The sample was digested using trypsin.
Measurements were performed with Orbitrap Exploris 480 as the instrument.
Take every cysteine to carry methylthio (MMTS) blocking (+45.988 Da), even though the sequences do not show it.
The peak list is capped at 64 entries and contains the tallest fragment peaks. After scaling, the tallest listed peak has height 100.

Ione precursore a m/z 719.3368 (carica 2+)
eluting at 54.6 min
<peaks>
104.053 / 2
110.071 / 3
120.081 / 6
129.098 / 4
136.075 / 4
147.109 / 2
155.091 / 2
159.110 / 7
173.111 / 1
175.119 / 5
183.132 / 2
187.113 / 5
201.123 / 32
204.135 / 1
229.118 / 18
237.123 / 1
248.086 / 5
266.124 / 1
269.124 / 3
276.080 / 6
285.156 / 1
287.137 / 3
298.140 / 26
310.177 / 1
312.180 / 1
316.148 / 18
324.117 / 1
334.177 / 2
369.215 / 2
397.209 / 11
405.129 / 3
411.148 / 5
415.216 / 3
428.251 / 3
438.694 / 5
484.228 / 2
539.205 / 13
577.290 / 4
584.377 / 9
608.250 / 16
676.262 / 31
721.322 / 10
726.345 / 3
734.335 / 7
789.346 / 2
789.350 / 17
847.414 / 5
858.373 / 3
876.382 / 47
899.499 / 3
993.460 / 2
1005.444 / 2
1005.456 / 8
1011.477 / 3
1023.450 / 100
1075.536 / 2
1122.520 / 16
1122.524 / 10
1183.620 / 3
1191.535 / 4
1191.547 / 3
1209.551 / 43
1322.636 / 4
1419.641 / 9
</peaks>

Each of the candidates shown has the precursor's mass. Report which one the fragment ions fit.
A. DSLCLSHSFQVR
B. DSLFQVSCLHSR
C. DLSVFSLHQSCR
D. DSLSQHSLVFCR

Candidate C.

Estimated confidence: 99%
What each peak is: 175.119: y(1) | 324.117: y(2) | 411.148: y(3) | 539.205: y(4) | 676.262: y(5) | 789.350: y(6) | 876.382: y(7) | 438.694: y(7)^2 | 1023.450: y(8) | 1122.520: y(9) | 1209.551: y(10) | 1322.636: y(11) | 229.118: b(2) | 316.148: b(3) | 415.216: b(4) | 858.373: y(7)-18 | 1005.444: y(8)-18 | 1191.535: y(10)-18 | 298.140: b(3)-18 | 397.209: b(4)-18 | 201.123: a(2) | 266.124: internal-HQ | 334.177: internal-SVF | 110.071: imm(H) | 120.081: imm(F)